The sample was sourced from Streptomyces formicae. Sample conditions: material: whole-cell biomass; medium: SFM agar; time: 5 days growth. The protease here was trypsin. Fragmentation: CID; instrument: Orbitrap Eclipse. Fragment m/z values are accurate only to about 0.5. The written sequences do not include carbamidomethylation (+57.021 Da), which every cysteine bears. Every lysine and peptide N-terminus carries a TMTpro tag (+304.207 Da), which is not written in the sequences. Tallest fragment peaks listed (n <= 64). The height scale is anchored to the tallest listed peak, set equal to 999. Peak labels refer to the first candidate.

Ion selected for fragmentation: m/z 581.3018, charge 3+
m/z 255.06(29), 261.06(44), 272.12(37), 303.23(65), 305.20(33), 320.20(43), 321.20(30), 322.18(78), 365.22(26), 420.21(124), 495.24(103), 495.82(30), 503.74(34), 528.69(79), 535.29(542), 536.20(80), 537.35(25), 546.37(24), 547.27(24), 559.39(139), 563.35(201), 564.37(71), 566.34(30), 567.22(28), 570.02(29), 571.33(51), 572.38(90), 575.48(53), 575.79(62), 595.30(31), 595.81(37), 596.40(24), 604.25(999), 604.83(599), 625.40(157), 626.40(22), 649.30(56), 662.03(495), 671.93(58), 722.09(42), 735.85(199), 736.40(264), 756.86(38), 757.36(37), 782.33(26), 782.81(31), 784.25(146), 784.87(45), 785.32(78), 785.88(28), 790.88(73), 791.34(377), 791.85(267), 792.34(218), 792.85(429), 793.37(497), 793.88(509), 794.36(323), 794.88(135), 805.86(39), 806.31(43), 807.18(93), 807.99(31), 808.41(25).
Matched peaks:
ion	m/z
y10++	604.25
b2	535.29
y11++	662.03
b4	736.40
b10++	735.85
y5	625.40
b11++	784.25
b7++	559.39
b1	420.21
b2 iso1	536.20
b3	649.30
y2	272.12
y5 iso1	626.40
Likeliest peptide: DDNSPQRPQQPR
Confidence: 0.99
Modifications: only the fixed ones
Elemental formula: C65[13C]7H117N23[15N]2O25
Calculated mass: 1740.8828 Da
Precursor mass error: +0.4 ppm
Matched intensity: 38%
Protein's organism: Streptomyces formicae
Observed mass: 1740.884 Da